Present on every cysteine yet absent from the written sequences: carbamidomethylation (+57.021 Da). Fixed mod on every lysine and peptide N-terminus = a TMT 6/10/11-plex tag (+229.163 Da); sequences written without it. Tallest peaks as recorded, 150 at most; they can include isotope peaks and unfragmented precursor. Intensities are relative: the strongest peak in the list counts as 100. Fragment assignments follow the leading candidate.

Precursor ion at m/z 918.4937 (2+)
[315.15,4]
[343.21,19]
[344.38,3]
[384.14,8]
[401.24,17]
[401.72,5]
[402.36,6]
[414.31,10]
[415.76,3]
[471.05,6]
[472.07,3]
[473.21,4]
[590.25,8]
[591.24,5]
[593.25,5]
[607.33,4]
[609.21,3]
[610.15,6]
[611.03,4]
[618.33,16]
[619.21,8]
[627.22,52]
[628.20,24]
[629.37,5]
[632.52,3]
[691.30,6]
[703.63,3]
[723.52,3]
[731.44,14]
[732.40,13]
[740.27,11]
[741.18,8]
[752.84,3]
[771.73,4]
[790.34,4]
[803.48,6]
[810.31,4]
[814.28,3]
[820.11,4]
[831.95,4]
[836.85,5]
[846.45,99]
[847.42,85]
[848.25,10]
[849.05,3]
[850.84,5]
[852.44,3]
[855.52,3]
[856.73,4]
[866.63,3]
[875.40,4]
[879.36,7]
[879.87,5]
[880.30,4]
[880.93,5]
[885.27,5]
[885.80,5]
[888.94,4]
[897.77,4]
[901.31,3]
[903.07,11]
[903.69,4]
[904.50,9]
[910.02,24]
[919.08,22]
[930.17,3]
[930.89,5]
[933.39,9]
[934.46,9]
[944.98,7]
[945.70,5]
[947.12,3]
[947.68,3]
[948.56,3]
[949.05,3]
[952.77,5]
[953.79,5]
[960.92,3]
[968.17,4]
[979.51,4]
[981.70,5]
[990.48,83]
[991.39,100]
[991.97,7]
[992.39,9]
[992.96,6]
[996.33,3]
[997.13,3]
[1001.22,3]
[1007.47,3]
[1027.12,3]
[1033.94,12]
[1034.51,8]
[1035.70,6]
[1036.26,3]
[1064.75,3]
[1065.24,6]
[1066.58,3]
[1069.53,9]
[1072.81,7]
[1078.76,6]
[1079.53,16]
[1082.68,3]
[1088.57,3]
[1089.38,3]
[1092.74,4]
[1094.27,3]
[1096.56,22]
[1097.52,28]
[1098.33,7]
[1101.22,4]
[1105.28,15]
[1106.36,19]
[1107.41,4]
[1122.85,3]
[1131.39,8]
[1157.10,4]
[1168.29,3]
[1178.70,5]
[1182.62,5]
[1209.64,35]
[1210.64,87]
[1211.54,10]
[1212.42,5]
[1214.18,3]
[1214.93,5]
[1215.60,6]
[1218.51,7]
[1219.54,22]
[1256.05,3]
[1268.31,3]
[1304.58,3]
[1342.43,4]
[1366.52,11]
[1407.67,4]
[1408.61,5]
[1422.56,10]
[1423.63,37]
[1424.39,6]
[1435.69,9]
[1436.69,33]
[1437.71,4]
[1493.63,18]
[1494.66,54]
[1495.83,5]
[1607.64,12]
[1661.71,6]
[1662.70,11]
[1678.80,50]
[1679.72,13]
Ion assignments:
ion	m/z
y3 +PER	401.24
y5 +PE	627.22
y6 +I	740.27
y8 +SY	990.48
y10 +LD	1218.51
y12 +GF	1422.56
y13 +A	1493.63
b1 +L	343.21
b2 +A	414.31
b4 +GF	618.33
b5 +L	731.44
b6 +D	846.45
b7 +S	933.39
b8 +Y	1096.56
b9 +I	1209.64
b11 +PE	1435.69
y3-17	384.14
a1	315.15
a4	590.25
b4 isotope	619.21
y5 isotope	628.20
Candidate peptides:
  LAGFLDSYIPEPER	confident, 99%
Chemical formula: C82[13C]4H131N18[15N]O25
Monoisotopic mass: 1834.9668 Da
Bond coverage: 9 of 13
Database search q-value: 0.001
Cleavage: one end was not made by the enzyme
Stretches of unproven order: G3-F4, P10-E11, P12-R14

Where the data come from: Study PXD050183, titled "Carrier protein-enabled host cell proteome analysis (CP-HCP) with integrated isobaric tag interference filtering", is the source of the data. Sample: Escherichia coli. The sample: strain: DH5-alpha; material: cell lysate digest; medium: LB broth. Protease: trypsin. Spectra were acquired by CID fragmentation; the instrument was Orbitrap Fusion. Low-resolution MS/MS; allow 0.5 m/z on fragment masses.